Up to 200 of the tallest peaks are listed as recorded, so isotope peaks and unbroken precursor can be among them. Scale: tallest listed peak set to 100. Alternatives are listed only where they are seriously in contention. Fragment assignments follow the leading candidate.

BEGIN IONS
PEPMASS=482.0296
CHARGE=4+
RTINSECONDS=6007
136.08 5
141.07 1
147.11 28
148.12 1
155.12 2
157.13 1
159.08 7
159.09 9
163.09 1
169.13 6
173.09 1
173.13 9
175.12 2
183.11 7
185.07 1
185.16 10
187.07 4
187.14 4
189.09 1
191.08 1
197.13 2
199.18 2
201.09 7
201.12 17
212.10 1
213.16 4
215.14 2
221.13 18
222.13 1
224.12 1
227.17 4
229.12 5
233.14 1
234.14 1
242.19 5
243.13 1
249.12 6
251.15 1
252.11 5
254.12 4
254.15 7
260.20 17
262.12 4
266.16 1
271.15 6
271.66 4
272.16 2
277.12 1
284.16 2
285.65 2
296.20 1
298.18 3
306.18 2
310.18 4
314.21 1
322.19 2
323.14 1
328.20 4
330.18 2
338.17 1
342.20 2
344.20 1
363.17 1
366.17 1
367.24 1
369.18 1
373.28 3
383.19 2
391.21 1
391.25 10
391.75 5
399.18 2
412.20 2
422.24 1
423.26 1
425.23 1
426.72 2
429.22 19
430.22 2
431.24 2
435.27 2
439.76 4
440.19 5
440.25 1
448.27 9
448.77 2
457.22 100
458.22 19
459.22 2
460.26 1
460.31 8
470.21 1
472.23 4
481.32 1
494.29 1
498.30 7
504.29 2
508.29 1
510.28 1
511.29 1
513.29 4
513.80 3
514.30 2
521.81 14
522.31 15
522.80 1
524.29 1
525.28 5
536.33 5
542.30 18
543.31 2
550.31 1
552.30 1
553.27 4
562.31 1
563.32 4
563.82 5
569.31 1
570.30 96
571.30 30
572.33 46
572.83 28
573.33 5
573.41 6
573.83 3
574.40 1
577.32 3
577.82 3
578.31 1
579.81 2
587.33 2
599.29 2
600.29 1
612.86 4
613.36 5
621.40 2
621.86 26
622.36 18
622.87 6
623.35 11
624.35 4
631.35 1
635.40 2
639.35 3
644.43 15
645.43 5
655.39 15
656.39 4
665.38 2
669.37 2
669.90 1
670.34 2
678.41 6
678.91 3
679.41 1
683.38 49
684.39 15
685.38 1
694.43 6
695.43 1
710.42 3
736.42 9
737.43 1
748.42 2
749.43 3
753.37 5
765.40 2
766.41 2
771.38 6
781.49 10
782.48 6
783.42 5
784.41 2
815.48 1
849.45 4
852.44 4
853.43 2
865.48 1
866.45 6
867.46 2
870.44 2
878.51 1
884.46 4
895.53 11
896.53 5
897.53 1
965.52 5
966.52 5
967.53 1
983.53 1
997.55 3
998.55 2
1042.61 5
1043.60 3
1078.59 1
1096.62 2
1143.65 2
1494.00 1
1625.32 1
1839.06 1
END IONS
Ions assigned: 147.11 y1; 260.20 y2; 373.28 y3; 187.14 y3++; 460.31 y4; 644.43 y6; 781.49 y7; 391.25 y7++; 895.53 y8; 448.27 y8++; 1042.61 y9; 521.81 y9++; 1143.65 y10; 572.33 y10++; 621.86 y11++; 678.41 y12++; 271.15 b2; 457.22 b4; 570.30 b5; 285.65 b5++; 683.38 b6; 342.20 b6++; 242.19 y2-H2O; 314.21 y6-NH3++; 878.51 y8-NH3; 439.76 y8-NH3++; 513.29 y9-NH3++; 563.32 y10-H2O++; 563.82 y10-NH3++; 612.86 y11-H2O++; 613.36 y11-NH3++; 669.90 y12-NH3++; 254.12 b2-NH3; 440.19 b4-NH3; 553.27 b5-NH3; 665.38 b6-H2O; 865.48 b8-H2O; 429.22 a4; 542.30 a5; 655.39 a6; 159.08 int. GE-CO; 173.13 int. VT-CO; 183.11 int. VT-H2O; 185.16 int. LV-CO; 187.07 int. GE; 199.18 int. IL-CO; 201.12 int. VT; 213.16 int. LV; 215.14 int. EI-CO; 221.13 int. TF-CO; 224.12 int. NH-CO; 227.17 int. IL; 243.13 int. EI; 249.12 int. TF; 252.11 int. NH; 262.12 int. FN; 322.19 int. HAL; 323.14 int. NHA; 363.17 int. TFN; 399.18 int. FNH; 470.21 int. FNHA; 148.12 y1 iso1; 222.13 int. TF-CO iso1; 272.16 b2 iso1; 391.75 y7++ iso1; 430.22 a4 iso1; 448.77 y8++ iso1; 458.22 b4 iso1; 459.22 b4 iso2; 522.31 y9++ iso1; 543.31 a5 iso1; 571.30 b5 iso1; 572.83 y10++ iso1; 573.33 y10++ iso2; 573.83 y10++ iso3; 622.36 y11++ iso1; 622.87 y11++ iso2; 645.43 y6 iso1; 656.39 a6 iso1; 678.91 y12++ iso1; 679.41 y12++ iso2; 684.39 b6 iso1; 1043.60 y9 iso1
Call: NRGEILVTFNHALSILK, firm, 99%
Modifications: none | Formula: C87H145N25O24 | Mass error: -0.1 ppm | Matched intensity: 74% | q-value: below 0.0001 | Source protein: Peptidase S9 prolyl oligopeptidase catalytic domain-containing protein (NEMVEDRAFT_v1g163628, A7RWV1) | Residues: 299-315 | Order taken from the database: N1-R2, G3-E4, A12-L13

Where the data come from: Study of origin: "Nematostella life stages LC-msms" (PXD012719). Sample species: Nematostella vectensis. The protein sample was treated with trypsin for digestion. For these measurements the instrument was Q Exactive and fragmentation was done by HCD.